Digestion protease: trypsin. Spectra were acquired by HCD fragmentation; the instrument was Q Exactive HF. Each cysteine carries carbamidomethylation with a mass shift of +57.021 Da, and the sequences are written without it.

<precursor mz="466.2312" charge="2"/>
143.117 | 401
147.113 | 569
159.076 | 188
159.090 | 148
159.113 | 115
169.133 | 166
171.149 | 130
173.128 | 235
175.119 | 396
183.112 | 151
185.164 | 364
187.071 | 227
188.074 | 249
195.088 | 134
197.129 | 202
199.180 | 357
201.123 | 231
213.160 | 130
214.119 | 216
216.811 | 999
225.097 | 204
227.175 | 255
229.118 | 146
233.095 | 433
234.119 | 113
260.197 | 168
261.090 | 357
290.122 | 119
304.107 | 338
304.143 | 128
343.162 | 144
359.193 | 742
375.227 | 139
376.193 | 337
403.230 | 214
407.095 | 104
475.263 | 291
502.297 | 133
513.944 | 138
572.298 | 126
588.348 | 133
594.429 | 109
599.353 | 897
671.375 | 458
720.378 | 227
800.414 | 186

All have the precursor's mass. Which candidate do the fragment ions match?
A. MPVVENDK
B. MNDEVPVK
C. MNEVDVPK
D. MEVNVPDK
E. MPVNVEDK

Best fit: D
The number of matched b and y ions is 2 for A, 2 for B, 2 for C, 6 for D and 2 for E.

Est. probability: 0.99
Fragment ions: y1 147.113 | a2 233.095 | b2 261.090 | internal-EVN 343.162 | y3 359.193 | y5 572.298 | y6 671.375 | y7 800.414